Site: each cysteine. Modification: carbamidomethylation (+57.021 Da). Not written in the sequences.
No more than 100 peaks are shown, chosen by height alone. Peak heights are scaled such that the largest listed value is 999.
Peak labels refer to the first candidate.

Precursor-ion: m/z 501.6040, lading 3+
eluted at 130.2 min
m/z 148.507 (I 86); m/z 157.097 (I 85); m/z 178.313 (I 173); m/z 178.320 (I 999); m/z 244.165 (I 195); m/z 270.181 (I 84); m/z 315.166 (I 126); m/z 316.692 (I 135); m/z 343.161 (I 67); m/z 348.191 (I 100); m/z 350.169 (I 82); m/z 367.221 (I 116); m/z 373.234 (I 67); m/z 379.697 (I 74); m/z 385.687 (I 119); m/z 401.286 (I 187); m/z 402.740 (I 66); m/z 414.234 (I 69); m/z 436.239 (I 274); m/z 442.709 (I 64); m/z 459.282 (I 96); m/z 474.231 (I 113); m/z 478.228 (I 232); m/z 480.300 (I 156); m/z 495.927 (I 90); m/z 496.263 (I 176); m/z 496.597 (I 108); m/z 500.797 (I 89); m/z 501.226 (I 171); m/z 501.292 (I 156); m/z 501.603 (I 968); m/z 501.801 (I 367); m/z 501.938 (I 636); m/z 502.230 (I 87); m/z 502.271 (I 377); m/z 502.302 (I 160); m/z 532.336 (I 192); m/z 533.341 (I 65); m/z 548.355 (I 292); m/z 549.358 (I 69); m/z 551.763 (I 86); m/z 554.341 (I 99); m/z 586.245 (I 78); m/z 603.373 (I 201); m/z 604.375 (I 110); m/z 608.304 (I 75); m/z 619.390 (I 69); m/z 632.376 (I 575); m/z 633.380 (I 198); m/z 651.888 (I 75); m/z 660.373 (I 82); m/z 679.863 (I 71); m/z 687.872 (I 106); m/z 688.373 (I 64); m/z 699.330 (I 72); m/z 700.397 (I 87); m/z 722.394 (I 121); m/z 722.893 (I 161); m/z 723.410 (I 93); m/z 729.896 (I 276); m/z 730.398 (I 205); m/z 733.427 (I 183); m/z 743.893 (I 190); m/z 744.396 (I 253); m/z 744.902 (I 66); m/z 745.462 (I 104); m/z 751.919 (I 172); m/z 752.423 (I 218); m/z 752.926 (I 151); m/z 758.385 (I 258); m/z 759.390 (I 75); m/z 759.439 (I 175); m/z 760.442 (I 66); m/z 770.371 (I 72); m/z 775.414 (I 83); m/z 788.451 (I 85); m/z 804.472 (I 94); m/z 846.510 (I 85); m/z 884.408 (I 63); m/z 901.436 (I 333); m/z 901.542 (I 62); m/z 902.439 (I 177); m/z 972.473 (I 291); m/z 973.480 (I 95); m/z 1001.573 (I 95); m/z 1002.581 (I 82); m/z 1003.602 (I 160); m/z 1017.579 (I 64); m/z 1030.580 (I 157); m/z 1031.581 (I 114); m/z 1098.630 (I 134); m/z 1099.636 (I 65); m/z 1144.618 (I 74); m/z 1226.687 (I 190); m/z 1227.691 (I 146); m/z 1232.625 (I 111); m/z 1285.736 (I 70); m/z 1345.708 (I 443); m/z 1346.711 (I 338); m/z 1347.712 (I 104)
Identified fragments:
* 401.286 = y3 +LLR
* 548.355 = y4 +F
* 619.390 = y5 +A
* 367.221 = y6 2+ +N
* 804.472 = y7 +A
* 402.740 = y7 2+
* 459.282 = y8 2+ +I
* 687.872 = y12 2+
* 532.336 = z4
* 603.373 = z5 +A
* 788.451 = z7 +AN
* 901.542 = z8 +I
* 1030.580 = z9 +E
* 1144.618 = z10 +N
* 679.863 = z12 2+ +DV
* 343.161 = b4
* 586.245 = b6 +NE
* 699.330 = b7 +I
* 770.371 = b8 +A
* 884.408 = b9 +N
* 474.231 = c5
* 901.436 = c9
* 972.473 = c10 +A
* 1232.625 = c12 +FL
* 1345.708 = c13 +L
* 533.341 = z4+H
* 1031.581 = z9+H
* 495.927 = p-NH3 3+
* 501.603 = p 3+
* 501.938 = p 3+ M+1
* 502.271 = p 3+ M+2
* 549.358 = y4 M+1
* 604.375 = z5 M+1
* 688.373 = y12 2+ M+1
* 902.439 = c9 M+1
* 973.480 = c10 M+1
* 1346.711 = c13 M+1
* 1347.712 = c13 M+2
Putative peptide: GADVNEIANAFLLR (99%)
Elemental formula: C66H107N19O21 | Precursor mass error: +0.8 ppm | Share of listed intensity explained: 41% | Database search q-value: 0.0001 | Order taken from the database: G1-A2, D3-V4
Probable second peptide in the scan: SNLVGMGVLPLQFK (3+, m/z 501.62): b3 315.166, b4 414.234, y5 632.376, y6 745.462, b8 758.385

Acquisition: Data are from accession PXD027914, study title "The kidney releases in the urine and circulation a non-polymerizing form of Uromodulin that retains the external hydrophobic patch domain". Sample conditions: organism: Homo sapiens; method: Orbitrap Fusion Lumos, trypsin digest, EThcD. For digestion, trypsin was used. Fragmentation was done with EThcD.